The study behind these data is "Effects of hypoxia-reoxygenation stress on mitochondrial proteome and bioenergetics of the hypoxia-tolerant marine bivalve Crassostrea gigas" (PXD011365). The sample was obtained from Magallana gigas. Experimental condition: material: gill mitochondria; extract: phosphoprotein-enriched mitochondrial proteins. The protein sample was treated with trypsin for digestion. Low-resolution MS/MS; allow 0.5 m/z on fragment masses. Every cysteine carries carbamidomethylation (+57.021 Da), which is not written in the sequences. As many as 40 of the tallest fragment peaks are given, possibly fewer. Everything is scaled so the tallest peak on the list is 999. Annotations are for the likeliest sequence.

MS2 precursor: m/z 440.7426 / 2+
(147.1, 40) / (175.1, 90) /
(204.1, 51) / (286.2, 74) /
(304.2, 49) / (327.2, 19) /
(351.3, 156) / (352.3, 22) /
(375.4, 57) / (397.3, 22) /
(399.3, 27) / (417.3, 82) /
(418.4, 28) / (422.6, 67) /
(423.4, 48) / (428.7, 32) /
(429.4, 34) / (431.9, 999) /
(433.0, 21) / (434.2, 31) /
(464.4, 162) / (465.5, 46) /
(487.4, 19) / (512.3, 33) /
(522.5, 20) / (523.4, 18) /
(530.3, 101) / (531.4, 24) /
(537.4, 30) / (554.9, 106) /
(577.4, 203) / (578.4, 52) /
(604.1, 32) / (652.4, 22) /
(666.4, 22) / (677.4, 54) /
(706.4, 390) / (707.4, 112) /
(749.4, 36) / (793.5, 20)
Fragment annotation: 204.1 -> y2, 351.3 -> y3, 464.4 -> y4, 577.4 -> y5, 706.4 -> y6, 793.5 -> y7, 397.3 -> y7++, 175.1 -> b2, 304.2 -> b3, 417.3 -> b4, 530.3 -> b5, 677.4 -> b6, 286.2 -> b3-H2O, 399.3 -> b4-H2O, 512.3 -> b5-H2O, 431.9 -> parent-H2O++, 352.3 -> y3 13C, 418.4 -> b4 13C, 465.5 -> y4 13C, 531.4 -> b5 13C, 578.4 -> y5 13C, 707.4 -> y6 13C
Top candidate: SSELLFGK
Confidence: probable, 95%
Not ruled out: SSEILFGK (outside chance, 5%)
I/L variants: identical fragment masses.
Modifications: none
Molecular formula: C40H65N9O13
Theoretical neutral mass: 879.4702 Da
Precursor error: +0.5 ppm
Bond coverage: 6 of 7
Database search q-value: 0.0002
Measured neutral mass: 879.471 Da